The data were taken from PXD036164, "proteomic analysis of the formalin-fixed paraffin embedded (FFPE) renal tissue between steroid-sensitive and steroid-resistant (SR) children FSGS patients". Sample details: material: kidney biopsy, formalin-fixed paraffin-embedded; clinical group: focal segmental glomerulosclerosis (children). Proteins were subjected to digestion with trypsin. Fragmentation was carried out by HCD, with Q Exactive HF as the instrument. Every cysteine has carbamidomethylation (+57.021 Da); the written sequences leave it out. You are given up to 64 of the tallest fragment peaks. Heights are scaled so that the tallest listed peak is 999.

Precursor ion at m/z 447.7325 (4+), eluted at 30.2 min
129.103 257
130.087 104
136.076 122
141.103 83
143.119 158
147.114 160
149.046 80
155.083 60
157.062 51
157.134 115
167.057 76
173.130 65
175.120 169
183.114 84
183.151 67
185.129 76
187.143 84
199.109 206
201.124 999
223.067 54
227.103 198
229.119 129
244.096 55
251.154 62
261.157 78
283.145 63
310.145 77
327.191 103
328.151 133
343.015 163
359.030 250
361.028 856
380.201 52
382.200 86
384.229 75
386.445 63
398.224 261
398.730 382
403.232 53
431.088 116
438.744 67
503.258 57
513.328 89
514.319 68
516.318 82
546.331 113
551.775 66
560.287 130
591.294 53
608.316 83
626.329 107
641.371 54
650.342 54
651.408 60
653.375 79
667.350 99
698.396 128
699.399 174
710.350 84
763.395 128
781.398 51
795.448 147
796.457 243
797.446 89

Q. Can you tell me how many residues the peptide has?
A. Number of residues: 15.

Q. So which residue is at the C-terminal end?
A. K, lysine.

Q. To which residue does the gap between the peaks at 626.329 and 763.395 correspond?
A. A residue mass of 137.059, that of histidine (H), matches the observed gap of 137.066.

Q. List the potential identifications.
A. DLPETLNELHLDHNK
P(correct): 99%

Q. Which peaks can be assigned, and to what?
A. 201.124: a2 | 398.224: y3 | 129.103: y1-H2O | 147.114: y1 | 328.151: internal-PET | 560.287: y9++ | 229.119: b2 | 763.395: y6 | 626.329: y5 | 130.087: y1-NH3 | 667.350: y11++ | 382.200: y6++ | 608.316: y5-H2O | 261.157: y2 | 310.145: internal-PET-H2O | 438.744: y7++ | 551.775: y9-NH3++ | 503.258: y8++

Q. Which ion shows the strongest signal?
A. The peak at m/z 201.124 is a2: the first 2 residues (DL), charge 1+, minus CO.

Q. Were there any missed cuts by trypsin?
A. None were missed.

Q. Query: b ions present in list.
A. b2.

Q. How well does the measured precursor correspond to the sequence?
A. The theoretical m/z is 447.7285, which gives an error of +8.9 ppm.